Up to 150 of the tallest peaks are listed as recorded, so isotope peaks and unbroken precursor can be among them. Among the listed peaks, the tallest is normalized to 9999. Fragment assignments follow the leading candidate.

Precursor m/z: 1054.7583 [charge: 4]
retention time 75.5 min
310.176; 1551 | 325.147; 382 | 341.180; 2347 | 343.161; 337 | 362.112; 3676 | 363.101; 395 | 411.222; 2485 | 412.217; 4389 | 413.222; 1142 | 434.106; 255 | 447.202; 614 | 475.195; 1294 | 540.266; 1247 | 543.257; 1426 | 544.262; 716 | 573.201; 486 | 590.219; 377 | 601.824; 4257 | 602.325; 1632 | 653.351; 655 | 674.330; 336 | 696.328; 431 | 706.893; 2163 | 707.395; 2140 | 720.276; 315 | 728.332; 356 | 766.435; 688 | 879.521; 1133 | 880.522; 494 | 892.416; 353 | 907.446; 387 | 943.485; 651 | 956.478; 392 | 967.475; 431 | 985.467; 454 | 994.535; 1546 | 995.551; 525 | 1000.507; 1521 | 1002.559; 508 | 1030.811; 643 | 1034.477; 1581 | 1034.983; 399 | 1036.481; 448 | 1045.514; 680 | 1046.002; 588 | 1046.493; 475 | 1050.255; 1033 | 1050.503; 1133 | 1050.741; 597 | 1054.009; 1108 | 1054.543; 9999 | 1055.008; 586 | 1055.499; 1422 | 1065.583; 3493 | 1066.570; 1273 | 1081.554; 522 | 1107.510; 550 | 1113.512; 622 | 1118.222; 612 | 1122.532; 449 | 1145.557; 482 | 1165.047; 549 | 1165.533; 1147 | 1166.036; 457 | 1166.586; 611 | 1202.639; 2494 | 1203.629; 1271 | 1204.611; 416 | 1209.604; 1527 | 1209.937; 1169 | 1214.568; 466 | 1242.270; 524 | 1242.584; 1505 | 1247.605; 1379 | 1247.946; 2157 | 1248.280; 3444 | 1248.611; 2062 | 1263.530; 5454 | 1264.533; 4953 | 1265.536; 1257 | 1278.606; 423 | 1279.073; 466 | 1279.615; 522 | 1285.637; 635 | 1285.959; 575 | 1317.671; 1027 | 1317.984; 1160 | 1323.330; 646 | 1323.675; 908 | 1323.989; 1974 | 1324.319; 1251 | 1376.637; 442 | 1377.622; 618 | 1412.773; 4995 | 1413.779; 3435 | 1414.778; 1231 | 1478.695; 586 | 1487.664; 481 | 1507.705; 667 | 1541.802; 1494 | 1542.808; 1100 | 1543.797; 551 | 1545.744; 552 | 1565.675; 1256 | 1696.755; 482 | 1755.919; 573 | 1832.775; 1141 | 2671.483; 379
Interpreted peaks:
y2: 310.176
y3: 411.222
y4: 540.266
y5: 653.351
y6: 766.435
y7: 879.521
y8: 994.535
y9: 1065.583
y10: 1202.639
y10++: 601.824
y12: 1412.773
y12++: 706.893
y13: 1541.802
y16++: 943.485
y31+++: 1247.605
y33+++: 1323.330
b3: 362.112
b4: 475.195
b5: 590.219
b19++: 1165.533
b5-NH3: 573.201
b21-H2O++: 1279.073
a4: 447.202
prec-NH3++++: 1050.255
NLD internal: 343.161
y10++ iso1: 602.325
y12++ iso1: 707.395
y7 iso1: 880.522
prec-NH3++++ iso1: 1050.503
b19++ iso1: 1166.036
y31+++ iso1: 1247.946
y31+++ iso2: 1248.280
y31+++ iso3: 1248.611
y33+++ iso1: 1323.675
y12 iso1: 1413.779
y12 iso2: 1414.778
y13 iso1: 1542.808
Sequence: SC[Carbamidomethyl]NLDEQQELVERDDEKQLMNVEPIHADILLETYK as its M+1 isotope, probability 75%; else SC[Carbamidomethyl]NLDEQQELVERDDEKQLMN[Deamidated]VEPIHADILLETYK, probability 15%
Protein: Receptor-type tyrosine-protein phosphatase C (PTPRC, P08575); Residues: 609-643; Species: Homo sapiens; Observed mass: 4215.004 Da (M+1 peak)

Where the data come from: Organism(s): Homo sapiens. Sample details: clinical group: rheumatoid arthritis; material: CD4+ T cells; method: LC-MS/MS Q Exactive. enzyme=trypsin. Fragmentation was carried out by HCD.